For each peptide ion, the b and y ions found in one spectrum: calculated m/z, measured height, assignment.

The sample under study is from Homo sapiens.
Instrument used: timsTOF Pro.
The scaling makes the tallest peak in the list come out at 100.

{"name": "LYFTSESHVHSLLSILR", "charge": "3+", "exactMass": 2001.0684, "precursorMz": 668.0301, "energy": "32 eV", "mz": [863.468, 587.856, 277.155, 631.372, 789.934, 739.410, 469.793, 944.999, 938.578, 288.203, 488.319, 401.287, 1037.647, 801.519, 1174.705], "rel_int": [100, 52, 49, 48, 48, 47, 45, 41, 36, 34, 33, 31, 20, 14, 13], "ion": ["y15²⁺", "y10²⁺", "b2", "y11²⁺", "y14²⁺", "y13²⁺", "y8²⁺", "y16²⁺", "y8", "y2", "y4", "y3", "y9", "y7", "y10"]}

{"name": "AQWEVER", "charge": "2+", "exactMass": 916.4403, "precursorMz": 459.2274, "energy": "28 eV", "mz": [718.352, 403.230, 386.182, 532.273, 515.225], "rel_int": [100, 41, 33, 33, 32], "ion": ["y5", "y3", "b3", "y4", "b4"]}

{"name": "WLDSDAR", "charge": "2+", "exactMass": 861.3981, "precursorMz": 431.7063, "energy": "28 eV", "mz": [676.326, 617.257, 563.242, 246.156, 448.215], "rel_int": [100, 91, 85, 40, 34], "ion": ["y6", "b5", "y5", "y2", "y4"]}

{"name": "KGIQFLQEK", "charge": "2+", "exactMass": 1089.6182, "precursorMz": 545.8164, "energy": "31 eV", "mz": [517.298, 276.155, 815.477, 427.266, 664.366, 574.335, 962.531, 944.520, 792.425, 687.419], "rel_int": [100, 79, 60, 59, 56, 48, 41, 39, 16, 9], "ion": ["y4", "y2", "b7", "b4", "y5", "b5", "y8", "b8", "y6", "b6"]}

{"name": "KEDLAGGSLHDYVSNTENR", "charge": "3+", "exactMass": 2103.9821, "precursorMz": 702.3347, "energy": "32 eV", "mz": [519.252, 557.293, 924.430, 633.295, 866.916, 643.804, 614.314, 774.856, 504.759, 736.854, 486.256, 1097.486, 562.273, 373.172, 720.327, 982.459, 1008.511, 871.452, 746.345, 810.374, 819.396, 988.951, 617.776], "rel_int": [100, 99, 97, 93, 93, 91, 89, 88, 87, 76, 71, 71, 69, 68, 65, 56, 54, 54, 52, 50, 44, 44, 24], "ion": ["y4", "b5", "y17²⁺", "y5", "y16²⁺", "b12²⁺", "b6", "y14²⁺", "b10²⁺", "b14²⁺", "b4", "y9", "b11²⁺", "b3", "y6", "y8", "b10", "b9", "y13²⁺", "y15²⁺", "y7", "y18²⁺", "y10²⁺"]}

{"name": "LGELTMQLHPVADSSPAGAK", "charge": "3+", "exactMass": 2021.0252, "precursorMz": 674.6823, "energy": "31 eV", "mz": [954.978, 500.259, 926.467, 732.352, 773.386, 805.404, 902.458, 861.946, 689.360, 754.880, 803.389, 443.261, 300.155, 617.325, 413.239, 999.511, 1136.569, 530.293], "rel_int": [100, 67, 60, 47, 47, 44, 41, 40, 39, 38, 38, 35, 33, 32, 30, 28, 19, 15], "ion": ["y19²⁺", "y11²⁺", "y18²⁺", "y8", "b7", "y16²⁺", "y10", "y17²⁺", "y14²⁺", "y15²⁺", "y9", "y5", "b3", "y7", "b4", "y11", "y12", "y6"]}

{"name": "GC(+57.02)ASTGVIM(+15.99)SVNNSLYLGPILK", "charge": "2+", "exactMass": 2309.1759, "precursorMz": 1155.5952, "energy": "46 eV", "mz": [633.266, 1330.773, 470.334, 289.096, 640.439, 1231.704, 893.386, 527.355, 1507.688, 1079.486, 746.350, 1417.805, 803.503], "rel_int": [100, 79, 72, 70, 67, 67, 66, 65, 55, 48, 19, 19, 9], "ion": ["b7", "y12", "y4", "b3", "y6", "y11", "b9", "y5", "b15", "b11", "b8", "y13", "y7"]}

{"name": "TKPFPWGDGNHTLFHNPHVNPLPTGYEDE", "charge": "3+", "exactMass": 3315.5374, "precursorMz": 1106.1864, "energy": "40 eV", "mz": [726.357, 925.442, 1280.578, 1100.516, 1544.205, 810.315, 1467.675, 1254.122, 814.425], "rel_int": [100, 86, 86, 85, 77, 64, 48, 37, 14], "ion": ["b13²⁺", "b16²⁺", "y23²⁺", "b10", "y27²⁺", "y7", "y13", "b22²⁺", "b7"]}

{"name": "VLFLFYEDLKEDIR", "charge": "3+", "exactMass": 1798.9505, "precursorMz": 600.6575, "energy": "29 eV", "mz": [532.273, 288.203, 720.872, 888.479, 664.330, 794.406, 1180.584, 1440.737], "rel_int": [100, 72, 70, 60, 59, 59, 43, 40], "ion": ["y4", "y2", "y11²⁺", "y7", "y10²⁺", "y12²⁺", "y9", "y11"]}

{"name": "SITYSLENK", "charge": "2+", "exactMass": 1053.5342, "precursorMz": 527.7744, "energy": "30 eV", "mz": [503.282, 665.350, 590.314, 390.198, 302.171, 753.378, 854.425], "rel_int": [100, 78, 73, 64, 52, 50, 46], "ion": ["y4", "b6", "y5", "y3", "b3", "y6", "y7"]}

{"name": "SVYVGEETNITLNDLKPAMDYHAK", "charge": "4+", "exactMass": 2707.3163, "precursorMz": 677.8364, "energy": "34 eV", "mz": [350.171, 701.843, 758.385, 922.472, 932.429, 587.308, 449.239, 633.299, 1288.635, 635.304, 518.272, 865.451, 979.437, 865.394, 1092.521, 808.909, 764.346, 1130.549, 1037.517, 835.377, 764.340, 1060.524], "rel_int": [100, 87, 78, 72, 63, 56, 46, 45, 44, 43, 42, 42, 41, 38, 37, 36, 36, 35, 27, 25, 21, 20], "ion": ["b3", "y12²⁺", "y13²⁺", "y16²⁺", "y8", "y10²⁺", "b4", "y5", "y11", "b6", "y4", "y15²⁺", "b9", "b8", "b10", "y14²⁺", "b7", "y20²⁺", "y18²⁺", "y7", "y6", "y9"]}

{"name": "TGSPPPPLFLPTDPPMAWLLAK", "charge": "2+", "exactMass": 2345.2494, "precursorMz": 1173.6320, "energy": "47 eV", "mz": [440.214, 894.472, 1452.792, 747.404, 630.397, 1007.556, 444.318, 1339.708, 537.267, 634.320, 1026.580], "rel_int": [100, 77, 66, 56, 49, 46, 44, 44, 44, 35, 15], "ion": ["b5", "b9", "y13", "b8", "y5", "b10", "y4", "y12", "b6", "b7", "y9"]}

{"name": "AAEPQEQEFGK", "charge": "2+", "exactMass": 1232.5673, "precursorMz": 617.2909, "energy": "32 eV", "mz": [608.304, 272.124, 962.458, 351.203, 737.346, 865.405, 480.245, 1030.448, 1091.500], "rel_int": [100, 88, 72, 62, 60, 60, 36, 33, 31], "ion": ["y5", "b3", "y8", "y3", "y6", "y7", "y4", "b9", "y9"]}